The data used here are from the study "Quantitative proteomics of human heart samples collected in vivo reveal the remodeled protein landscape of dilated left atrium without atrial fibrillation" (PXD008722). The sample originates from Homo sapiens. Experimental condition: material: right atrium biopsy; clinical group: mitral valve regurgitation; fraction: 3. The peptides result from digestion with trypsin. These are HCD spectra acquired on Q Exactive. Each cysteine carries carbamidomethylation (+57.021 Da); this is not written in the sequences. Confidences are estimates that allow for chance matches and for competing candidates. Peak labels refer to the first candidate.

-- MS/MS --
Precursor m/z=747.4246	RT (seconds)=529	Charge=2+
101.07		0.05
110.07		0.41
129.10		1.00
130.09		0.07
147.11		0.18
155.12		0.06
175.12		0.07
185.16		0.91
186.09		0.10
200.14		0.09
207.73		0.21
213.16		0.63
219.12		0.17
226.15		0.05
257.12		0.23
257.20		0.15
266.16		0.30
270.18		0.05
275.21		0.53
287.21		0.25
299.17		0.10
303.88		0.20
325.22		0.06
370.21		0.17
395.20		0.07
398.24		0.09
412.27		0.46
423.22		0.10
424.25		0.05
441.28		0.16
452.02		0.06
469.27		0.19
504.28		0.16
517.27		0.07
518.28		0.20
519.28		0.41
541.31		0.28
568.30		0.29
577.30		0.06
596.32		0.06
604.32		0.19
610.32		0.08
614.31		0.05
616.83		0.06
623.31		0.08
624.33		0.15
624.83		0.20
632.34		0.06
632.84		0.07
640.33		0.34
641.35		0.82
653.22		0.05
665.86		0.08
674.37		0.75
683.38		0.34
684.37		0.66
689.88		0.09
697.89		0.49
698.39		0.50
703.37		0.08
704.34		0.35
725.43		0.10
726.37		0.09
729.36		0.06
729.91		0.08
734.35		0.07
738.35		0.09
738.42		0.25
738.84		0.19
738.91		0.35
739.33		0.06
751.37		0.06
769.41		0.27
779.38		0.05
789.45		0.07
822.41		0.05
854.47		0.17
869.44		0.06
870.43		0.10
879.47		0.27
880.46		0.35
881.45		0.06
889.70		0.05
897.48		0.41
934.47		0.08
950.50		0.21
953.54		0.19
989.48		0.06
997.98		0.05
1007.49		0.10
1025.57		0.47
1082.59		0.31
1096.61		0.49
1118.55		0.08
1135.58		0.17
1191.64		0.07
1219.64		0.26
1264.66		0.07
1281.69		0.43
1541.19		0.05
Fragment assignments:
129.10	y1-H2O
185.16	a2
641.35	y11++
674.37	b12++
213.16	b2
275.21	y2
698.39	y12++ isotope
1096.61	y9
697.89	y12++
1025.57	y8
412.27	y3
1281.69	y11
110.07	imm(H)
897.48	y7
880.46	y7-NH3
738.91	parent-NH3++
1082.59	b10
266.16	internal HK
541.31	y4
769.41	y6
879.47	y7-H2O
1219.64	b11
738.42	parent-H2O++
257.12	internal GQA
604.32	y10-NH3++
953.54	b9
469.27	b5
147.11	y1
854.47	b8
370.21	internal LGQA
441.28	a5
504.28	y8-H2O++
257.20	y2-H2O
299.17	internal LGQ
186.09	internal GQ
725.43	b7
398.24	b4
200.14	internal AK
665.86	b12-NH3++
610.32	b11++
1191.64	a11
1264.66	y11-NH3
130.09	y1-NH3
632.84	y11-NH3++
395.20	internal EHK
632.34	y11-H2O++
101.07	imm(Q)
270.18	b3
Best hit: VLGQAKQEVEHKK (prob. 99%)
Calculated monoisotopic mass: 1492.8362 Da
Matched intensity: 67%
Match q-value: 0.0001